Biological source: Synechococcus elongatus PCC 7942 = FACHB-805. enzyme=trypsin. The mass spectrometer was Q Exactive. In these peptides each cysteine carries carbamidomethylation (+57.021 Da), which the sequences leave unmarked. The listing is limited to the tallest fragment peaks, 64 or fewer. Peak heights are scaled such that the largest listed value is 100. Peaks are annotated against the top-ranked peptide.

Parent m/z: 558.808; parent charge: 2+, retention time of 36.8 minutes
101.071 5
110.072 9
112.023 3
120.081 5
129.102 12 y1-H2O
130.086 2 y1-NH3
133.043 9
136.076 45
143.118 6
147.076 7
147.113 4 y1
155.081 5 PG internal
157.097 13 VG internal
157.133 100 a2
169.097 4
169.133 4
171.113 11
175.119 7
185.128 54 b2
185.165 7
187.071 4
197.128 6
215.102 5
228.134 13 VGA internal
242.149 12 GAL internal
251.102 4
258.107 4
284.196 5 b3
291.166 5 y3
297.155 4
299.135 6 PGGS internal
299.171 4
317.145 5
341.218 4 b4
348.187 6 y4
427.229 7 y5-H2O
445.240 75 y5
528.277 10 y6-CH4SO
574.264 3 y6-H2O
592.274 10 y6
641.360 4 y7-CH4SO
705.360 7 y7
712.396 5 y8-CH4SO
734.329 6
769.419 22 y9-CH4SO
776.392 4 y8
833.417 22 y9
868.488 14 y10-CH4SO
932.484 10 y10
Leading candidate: AIVGALM(ox)PGGSK, 0.99
Molecular formula: C48H85N13O15S | Calculated mass: 1115.6009 Da | Intensity explained: 73% | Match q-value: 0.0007 | Precursor neutral mass: 1115.601 Da | Termini: one end was not made by the enzyme | Stretches of unproven order: A1-I2, G10-S11